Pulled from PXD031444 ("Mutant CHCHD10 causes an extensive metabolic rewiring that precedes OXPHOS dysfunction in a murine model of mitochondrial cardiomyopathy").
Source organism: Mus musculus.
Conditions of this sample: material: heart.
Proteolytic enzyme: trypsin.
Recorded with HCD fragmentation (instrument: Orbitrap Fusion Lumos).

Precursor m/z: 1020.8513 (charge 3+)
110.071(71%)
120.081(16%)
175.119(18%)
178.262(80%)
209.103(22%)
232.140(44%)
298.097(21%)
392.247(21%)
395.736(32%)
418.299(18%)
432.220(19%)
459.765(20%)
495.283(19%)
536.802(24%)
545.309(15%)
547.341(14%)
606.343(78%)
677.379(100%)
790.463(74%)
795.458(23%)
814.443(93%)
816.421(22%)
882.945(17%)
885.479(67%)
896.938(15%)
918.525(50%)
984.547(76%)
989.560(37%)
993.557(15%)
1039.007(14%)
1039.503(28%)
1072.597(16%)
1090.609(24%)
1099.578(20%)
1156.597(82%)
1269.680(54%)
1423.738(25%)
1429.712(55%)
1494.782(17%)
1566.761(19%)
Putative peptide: (+304.21)-SVDALQATFADAHC(+57.02)LGDVAPTALAEGR
Estimated confidence: very strong, 99%
Modified residues: a TMTpro tag on the N-terminus and carbamidomethylation on C14 | Formula: C125[13C]7H211N35[15N]2O44S | Error: +0.5 ppm | Matched intensity: 81% | Bond coverage: 20 of 26 | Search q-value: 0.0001 | Protein match: Perilipin-5 (Plin5, Q8BVZ1) | Position in protein: 337-363 | Species: Mus musculus
Assigned peaks: [(175.119, "y1"), (232.140, "y2"), (432.220, "y4"), (545.309, "y5"), (814.443, "y8"), (885.479, "y9"), (984.547, "y10"), (1099.578, "y11"), (1156.597, "y12"), (1269.680, "y13"), (1429.712, "y14"), (1566.761, "y15"), (392.247, "b1"), (606.343, "b3"), (677.379, "b4"), (790.463, "b5"), (918.525, "b6"), (989.560, "b7"), (1090.609, "b8"), (1423.738, "b11"), (1494.782, "b12"), (816.421, "b13(2+)"), (1039.007, "b17(2+)"), (1072.597, "b8-H2O"), (209.103, "int(AH)"), (298.097, "int(HC(+57.02))"), (110.071, "imm H"), (120.081, "imm F"), (1039.503, "b17(2+) 13C")]